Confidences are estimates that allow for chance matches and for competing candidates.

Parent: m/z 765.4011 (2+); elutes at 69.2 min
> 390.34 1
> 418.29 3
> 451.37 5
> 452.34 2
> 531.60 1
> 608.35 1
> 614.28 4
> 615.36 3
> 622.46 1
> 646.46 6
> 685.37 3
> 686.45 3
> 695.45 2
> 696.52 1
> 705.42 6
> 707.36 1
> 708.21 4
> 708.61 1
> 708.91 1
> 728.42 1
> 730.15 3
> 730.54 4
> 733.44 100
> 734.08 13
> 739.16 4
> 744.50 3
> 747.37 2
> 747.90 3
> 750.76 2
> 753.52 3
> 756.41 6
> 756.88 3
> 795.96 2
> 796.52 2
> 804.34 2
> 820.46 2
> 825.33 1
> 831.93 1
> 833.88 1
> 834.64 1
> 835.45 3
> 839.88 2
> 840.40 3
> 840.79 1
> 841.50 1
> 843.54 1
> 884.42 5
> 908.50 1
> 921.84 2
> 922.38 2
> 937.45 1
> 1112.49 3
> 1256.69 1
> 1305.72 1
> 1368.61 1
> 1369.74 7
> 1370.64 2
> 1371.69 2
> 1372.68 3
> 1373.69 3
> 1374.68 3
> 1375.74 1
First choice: (+304.21)-LIDDM(+15.99)FATQR
Probability correct: 90%
Mods: a TMTpro tag on the N-terminus and oxidation on M5 | Intensity explained: 47% | Bond coverage: 2 of 9 | Source protein: Peptide deformylase (def, A0A291QFZ6) | Residues: 69-78 | Order not fixed by the main ion series: I2-D3, D4-R10
Peak identities: {"884.42": "y(7)", "1112.49": "y(9)", "418.29": "b(1)", "646.46": "b(3)", "733.44": "a(4)", "756.41": "p-H2O^2"}

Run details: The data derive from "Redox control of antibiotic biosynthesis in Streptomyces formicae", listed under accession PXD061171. In terms of species, the sample is from Streptomyces formicae. Proteolysis was carried out with trypsin. Measured on Orbitrap Eclipse (CID). Fragments were measured at unit resolution, so match them within 0.5 m/z.